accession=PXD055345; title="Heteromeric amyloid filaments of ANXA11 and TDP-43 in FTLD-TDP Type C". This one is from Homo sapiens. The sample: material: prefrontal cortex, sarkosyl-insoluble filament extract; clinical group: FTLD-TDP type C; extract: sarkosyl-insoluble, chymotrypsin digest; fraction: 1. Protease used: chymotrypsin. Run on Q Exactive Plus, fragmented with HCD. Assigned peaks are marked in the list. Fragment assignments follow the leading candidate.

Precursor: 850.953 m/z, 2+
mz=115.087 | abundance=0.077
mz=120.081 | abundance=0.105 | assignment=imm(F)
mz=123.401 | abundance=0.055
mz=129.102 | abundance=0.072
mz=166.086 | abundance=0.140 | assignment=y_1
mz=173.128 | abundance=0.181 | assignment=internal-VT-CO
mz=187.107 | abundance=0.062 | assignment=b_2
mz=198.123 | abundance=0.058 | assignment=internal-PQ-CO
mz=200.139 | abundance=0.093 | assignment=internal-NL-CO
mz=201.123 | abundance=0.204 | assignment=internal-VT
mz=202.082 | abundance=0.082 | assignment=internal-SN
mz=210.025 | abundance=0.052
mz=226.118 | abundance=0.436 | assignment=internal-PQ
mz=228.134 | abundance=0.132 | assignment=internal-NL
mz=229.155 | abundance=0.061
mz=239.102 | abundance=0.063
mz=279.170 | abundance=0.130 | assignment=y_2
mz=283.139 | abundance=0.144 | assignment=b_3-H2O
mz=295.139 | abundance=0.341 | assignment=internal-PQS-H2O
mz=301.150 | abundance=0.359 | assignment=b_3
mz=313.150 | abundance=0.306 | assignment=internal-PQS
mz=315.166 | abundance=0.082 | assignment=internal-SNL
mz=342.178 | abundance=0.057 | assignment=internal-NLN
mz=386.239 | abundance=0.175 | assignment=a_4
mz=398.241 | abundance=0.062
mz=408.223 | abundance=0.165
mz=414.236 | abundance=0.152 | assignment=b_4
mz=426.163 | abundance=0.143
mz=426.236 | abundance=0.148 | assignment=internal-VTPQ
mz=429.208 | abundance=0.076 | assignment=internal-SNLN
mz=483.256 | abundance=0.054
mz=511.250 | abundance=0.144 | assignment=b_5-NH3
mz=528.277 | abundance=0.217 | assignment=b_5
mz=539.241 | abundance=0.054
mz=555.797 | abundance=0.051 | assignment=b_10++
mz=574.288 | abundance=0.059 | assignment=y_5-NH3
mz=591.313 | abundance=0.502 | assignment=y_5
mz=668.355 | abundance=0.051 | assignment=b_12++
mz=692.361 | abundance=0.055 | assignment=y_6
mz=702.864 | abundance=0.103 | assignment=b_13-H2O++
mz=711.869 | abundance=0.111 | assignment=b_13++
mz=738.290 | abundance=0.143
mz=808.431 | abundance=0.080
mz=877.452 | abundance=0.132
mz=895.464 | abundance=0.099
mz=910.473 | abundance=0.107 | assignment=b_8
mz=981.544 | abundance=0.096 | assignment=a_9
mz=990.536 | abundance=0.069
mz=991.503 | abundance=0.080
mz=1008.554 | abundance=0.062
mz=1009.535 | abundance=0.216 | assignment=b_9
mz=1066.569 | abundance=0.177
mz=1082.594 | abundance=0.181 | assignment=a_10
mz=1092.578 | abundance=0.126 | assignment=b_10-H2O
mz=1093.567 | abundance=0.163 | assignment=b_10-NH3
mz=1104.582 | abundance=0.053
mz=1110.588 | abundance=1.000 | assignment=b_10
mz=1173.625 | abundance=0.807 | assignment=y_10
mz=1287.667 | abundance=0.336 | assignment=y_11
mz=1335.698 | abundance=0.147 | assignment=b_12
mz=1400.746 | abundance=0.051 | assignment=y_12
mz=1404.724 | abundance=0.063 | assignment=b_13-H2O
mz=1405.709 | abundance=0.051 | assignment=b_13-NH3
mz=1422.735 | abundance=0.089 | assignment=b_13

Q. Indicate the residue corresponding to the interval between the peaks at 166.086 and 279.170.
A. Gap of 113.084 observed, consistent with residue mass 113.084 for leucine or isoleucine (L/I).

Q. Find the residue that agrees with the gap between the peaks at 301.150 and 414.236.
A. Spacing 113.086 -> leucine or isoleucine (L/I), residue mass 113.084.

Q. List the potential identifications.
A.
1) VSNLNPERVTPQSLF 99%

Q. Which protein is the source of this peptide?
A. Polypyrimidine tract-binding protein 1 (PTBP1, P26599), residues 367 to 381.